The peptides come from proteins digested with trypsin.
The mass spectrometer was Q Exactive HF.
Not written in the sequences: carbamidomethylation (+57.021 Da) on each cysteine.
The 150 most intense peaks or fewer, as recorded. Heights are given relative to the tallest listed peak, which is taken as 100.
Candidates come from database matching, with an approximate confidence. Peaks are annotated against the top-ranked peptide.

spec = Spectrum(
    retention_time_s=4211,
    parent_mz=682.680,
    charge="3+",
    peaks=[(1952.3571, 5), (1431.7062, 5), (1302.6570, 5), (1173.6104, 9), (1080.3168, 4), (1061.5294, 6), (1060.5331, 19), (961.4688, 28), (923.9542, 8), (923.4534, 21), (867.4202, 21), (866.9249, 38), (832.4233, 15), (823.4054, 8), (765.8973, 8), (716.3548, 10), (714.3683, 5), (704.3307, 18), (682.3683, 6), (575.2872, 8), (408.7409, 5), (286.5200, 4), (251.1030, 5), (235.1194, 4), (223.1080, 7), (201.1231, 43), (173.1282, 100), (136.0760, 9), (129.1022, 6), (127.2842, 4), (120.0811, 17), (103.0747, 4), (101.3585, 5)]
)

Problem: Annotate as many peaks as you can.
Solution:
575.2872,y5
704.3307,y6 +E
832.4233,y7 +K
961.4688,y8 +E
1060.5331,y9 +V
1173.6104,y10 +L
1302.6570,y11 +E
1431.7062,y12 +E
716.3548,y12++
765.8973,y13++ +V
823.4054,y14++ +D
866.9249,y15++ +S
923.4534,y16++ +L
201.1231,b2 +SL
173.1282,a2
867.4202,y15++ 13C
923.9542,y16++ 13C
1061.5294,y9 13C

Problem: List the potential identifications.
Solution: SLLSDVEELVEKENQASR, 90%

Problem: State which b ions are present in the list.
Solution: b2.

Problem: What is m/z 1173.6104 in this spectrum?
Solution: The identity of the m/z 1173.6104 peak is y10: the last 10 residues (LVEKENQASR), charge 1+.